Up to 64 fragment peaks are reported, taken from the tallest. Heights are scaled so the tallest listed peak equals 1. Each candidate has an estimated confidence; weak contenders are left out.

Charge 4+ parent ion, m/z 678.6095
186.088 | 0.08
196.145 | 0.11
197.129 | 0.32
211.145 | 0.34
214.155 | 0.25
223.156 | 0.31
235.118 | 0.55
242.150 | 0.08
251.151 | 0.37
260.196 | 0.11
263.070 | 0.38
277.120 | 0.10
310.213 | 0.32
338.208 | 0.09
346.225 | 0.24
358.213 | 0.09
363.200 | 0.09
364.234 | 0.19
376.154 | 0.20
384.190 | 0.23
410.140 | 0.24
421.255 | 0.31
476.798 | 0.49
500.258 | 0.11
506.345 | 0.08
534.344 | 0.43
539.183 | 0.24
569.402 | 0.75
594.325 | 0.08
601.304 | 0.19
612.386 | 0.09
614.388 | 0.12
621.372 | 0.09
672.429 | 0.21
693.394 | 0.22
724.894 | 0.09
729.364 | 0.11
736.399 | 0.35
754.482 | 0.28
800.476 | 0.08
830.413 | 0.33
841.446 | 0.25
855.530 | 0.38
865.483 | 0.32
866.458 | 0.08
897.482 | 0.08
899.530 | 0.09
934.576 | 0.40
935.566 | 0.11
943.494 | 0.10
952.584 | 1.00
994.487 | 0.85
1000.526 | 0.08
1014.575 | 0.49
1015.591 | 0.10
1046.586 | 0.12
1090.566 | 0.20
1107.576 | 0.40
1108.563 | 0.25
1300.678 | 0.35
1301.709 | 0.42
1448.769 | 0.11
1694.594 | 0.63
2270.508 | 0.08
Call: HIIGISDEEIM[+15.9949]DFEIPTGQPLVLK at M+1
Reliability: confident
PTMs: oxidation on M11
Formula: C122H196N28O39S
Theoretical neutral mass: 2709.3935 Da
Backbone bonds with an ion: 13 of 23
Neutral mass: 2710.409 Da (M+1 peak)
Order taken from the database: H1-I2, M11-I15, G18-Q19, P20-V22, L23-K24
Fragment ions: {"186.088": "internal GQ", "211.145": "internal IP", "223.156": "a(2)", "251.151": "b(2)", "260.196": "y(2)", "263.070": "internal M[+15.9949]D", "277.120": "internal FE", "310.213": "internal PLV", "346.225": "b(3)-H2O", "364.234": "b(3)", "376.154": "internal IM[+15.9949]D", "384.190": "internal PTGQ", "410.140": "internal M[+15.9949]DF", "421.255": "b(4)", "476.798": "y(9)++", "506.345": "a(5)", "534.344": "b(5)", "539.183": "internal M[+15.9949]DFE", "569.402": "y(5)", "594.325": "internal PTGQPL", "621.372": "b(6)", "736.399": "b(7)", "754.482": "y(7)", "855.530": "y(8)", "934.576": "y(9)-H2O", "935.566": "y(9)-NH3", "952.584": "y(9)", "994.487": "b(9)", "1107.576": "b(10)"}

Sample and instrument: The digesting enzyme was trypsin. Instrument of acquisition: Q Exactive HF.